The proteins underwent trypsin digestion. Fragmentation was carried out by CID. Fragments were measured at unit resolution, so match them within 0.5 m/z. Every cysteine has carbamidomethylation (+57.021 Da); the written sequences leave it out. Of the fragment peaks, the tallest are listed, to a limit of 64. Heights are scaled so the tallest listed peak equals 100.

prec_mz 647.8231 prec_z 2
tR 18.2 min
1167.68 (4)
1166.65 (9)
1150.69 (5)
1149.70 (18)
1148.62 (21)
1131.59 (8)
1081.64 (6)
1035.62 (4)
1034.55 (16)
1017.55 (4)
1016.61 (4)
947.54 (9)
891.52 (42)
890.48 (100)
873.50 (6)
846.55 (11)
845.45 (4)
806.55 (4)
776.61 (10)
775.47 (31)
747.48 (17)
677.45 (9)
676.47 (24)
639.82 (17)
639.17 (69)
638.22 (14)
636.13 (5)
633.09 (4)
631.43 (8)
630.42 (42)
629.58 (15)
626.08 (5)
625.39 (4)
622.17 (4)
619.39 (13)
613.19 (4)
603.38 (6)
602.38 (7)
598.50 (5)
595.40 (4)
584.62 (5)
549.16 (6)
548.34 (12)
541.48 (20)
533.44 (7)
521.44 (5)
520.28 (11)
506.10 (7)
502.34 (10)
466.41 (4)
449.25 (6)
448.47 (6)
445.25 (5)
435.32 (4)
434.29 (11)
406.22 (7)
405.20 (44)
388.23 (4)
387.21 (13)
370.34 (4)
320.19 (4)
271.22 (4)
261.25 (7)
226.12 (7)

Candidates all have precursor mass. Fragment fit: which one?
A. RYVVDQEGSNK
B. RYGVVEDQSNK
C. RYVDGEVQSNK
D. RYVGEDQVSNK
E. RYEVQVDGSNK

The answer is E, RYEVQVDGSNK. Count of matched b and y ions: 9 for A, 5 for B, 5 for C, 5 for D and 17 for E.

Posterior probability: 0.99
Peak labels:
261.25	y2
320.19	b2
387.21	y4-H2O
405.20	y4
406.22	y4+i
449.25	b3
502.34	y5-H2O
520.28	y5
548.34	b4
549.16	b4+i
602.38	y6-NH3
619.39	y6
639.17	precursor-H2O²⁺
676.47	b5
677.45	b5+i
747.48	y7
775.47	b6
776.61	b6+i
846.55	y8
873.50	b7-NH3
890.48	b7
891.52	b7+i
947.54	b8
1016.61	b9-H2O
1034.55	b9
1035.62	b9+i
1131.59	b10-NH3
1148.62	b10
1149.70	b10+i